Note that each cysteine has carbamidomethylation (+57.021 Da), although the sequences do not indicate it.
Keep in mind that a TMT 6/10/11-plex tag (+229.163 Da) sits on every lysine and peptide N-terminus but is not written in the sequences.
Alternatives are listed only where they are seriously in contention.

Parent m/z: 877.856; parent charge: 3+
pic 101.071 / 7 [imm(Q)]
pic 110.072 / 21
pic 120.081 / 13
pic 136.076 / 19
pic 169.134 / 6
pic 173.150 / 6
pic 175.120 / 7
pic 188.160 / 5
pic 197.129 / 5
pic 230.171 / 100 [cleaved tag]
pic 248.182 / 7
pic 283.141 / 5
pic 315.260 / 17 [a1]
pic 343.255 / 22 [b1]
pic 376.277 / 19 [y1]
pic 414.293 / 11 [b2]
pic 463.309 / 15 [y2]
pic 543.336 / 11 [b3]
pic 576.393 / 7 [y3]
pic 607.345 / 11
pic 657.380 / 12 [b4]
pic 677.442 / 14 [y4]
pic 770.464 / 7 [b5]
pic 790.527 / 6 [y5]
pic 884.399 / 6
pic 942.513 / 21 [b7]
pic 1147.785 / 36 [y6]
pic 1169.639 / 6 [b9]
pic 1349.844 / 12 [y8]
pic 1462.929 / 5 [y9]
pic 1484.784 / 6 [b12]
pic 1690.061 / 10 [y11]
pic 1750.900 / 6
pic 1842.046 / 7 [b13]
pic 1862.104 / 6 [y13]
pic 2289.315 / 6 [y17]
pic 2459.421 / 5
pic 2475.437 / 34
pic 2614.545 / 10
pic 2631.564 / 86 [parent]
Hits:
1. IAENLGDVQISDKITISK (prob. 99%)
Monoisotopic mass: 2630.5463 Da; Intensity explained: 73%; Bond coverage: 14 of 17; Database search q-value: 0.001; Protein: Mitochondrial disaggregase (CLPB, Q9H078); Neutral mass: 2630.546 Da; Residues the ladder does not order: G6-D7, V8-Q9, S11-D12

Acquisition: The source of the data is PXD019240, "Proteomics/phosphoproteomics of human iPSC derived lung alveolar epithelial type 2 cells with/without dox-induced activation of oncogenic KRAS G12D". Material from Homo sapiens was analysed. Enzyme used for proteolysis: trypsin. Instrument: Q Exactive HF-X. Fragment peaks have been charge-reduced to 1+ wherever their charge could be determined.